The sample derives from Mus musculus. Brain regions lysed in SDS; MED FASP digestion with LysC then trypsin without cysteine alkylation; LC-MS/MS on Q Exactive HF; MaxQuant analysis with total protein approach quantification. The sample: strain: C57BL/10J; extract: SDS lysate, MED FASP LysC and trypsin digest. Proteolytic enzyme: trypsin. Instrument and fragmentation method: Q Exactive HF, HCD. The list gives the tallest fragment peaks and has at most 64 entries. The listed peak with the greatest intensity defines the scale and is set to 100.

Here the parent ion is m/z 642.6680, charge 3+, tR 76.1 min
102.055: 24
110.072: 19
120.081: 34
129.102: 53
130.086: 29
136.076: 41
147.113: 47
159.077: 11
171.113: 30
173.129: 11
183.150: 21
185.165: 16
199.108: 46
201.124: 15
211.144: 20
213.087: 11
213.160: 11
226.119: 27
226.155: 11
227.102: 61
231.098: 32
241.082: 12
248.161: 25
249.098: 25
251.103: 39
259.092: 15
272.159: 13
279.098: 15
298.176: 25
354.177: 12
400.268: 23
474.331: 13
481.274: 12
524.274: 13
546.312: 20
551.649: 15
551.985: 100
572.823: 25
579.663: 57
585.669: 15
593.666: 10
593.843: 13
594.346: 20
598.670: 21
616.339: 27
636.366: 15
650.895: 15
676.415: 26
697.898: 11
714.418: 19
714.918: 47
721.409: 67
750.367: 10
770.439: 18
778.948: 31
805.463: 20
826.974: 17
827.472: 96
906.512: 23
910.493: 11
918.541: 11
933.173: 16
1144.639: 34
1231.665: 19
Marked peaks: 147.113 is y1 +K; 400.268 is y3 +PR; 676.415 is y5 +YI; 805.463 is y6 +E; 918.541 is y7 +L; 1144.639 is y9 +PE; 572.823 is y9^2; 1231.665 is y10 +S; 616.339 is y10^2; 721.409 is y12^2 +PL; 259.092 is b2 +EE; 129.102 is y1-H2O; 130.086 is y1-NH3; 241.082 is b2-H2O; 102.055 is a1; 231.098 is a2; 298.176 is internal PLS; 524.274 is internal PEPLS; 136.076 is imm(Y)
Best match: EEPEPLSPELEYIPRK
How sure: confident, 99%
Modifications: none
Formula: C87H136N20O29
Calculated mass: 1924.9782 Da
Precursor mass error: +2.1 ppm
Cleavages seen: 9 of 15
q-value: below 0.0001
Source protein: Probable thioesterase PNKD (Pnkd, Q69ZP3)
Taxon: Mus musculus
Residues the ladder does not order: P3-E4, P5-L6, P8-E9, Y12-I13, P14-R15